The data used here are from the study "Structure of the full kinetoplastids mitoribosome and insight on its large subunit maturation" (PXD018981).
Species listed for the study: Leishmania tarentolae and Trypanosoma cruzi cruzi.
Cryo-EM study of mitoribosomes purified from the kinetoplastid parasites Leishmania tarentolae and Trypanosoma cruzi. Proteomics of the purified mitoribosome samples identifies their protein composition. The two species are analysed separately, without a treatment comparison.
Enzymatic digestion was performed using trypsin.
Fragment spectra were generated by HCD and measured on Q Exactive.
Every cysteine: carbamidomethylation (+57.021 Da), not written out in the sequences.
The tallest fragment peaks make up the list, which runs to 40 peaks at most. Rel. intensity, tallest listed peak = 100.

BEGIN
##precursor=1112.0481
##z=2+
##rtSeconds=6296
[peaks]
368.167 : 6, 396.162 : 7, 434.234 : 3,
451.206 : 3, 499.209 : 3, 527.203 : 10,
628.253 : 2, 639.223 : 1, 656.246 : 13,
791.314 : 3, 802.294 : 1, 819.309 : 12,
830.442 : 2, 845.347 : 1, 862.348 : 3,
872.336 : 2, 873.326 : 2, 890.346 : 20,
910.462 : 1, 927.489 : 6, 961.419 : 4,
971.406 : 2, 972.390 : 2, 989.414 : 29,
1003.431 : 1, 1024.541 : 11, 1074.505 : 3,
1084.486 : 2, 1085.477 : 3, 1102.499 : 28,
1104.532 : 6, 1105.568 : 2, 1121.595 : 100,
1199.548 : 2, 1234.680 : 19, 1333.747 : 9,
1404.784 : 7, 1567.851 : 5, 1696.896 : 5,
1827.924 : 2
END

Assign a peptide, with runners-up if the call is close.
GSNHMEYAVLPPPPGLEATSR - 99%

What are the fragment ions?
434.23 y4, 830.44 y8, 927.49 y9, 1024.54 y10, 1121.60 y11, 1234.68 y12, 1333.75 y13, 1404.78 y14, 1567.85 y15, 1696.90 y16, 1827.92 y17, 396.16 b4, 527.20 b5, 656.25 b6, 819.31 b7, 890.35 b8, 989.41 b9, 1102.50 b10, 1199.55 b11, 910.46 y9-NH3, 639.22 b6-NH3, 872.34 b8-H2O, 873.33 b8-NH3, 971.41 b9-H2O, 972.39 b9-NH3, 1084.49 b10-H2O, 1085.48 b10-NH3, 368.17 a4, 499.21 a5, 628.25 a6, 791.31 a7, 862.35 a8, 961.42 a9, 1074.51 a10

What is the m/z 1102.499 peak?
m/z 1102.499 is labelled b10, which refers to the first 10 residues (GSNHMEYAVL), charge 1+.

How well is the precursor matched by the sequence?
Computed m/z 1112.0468, giving +1.2 ppm error.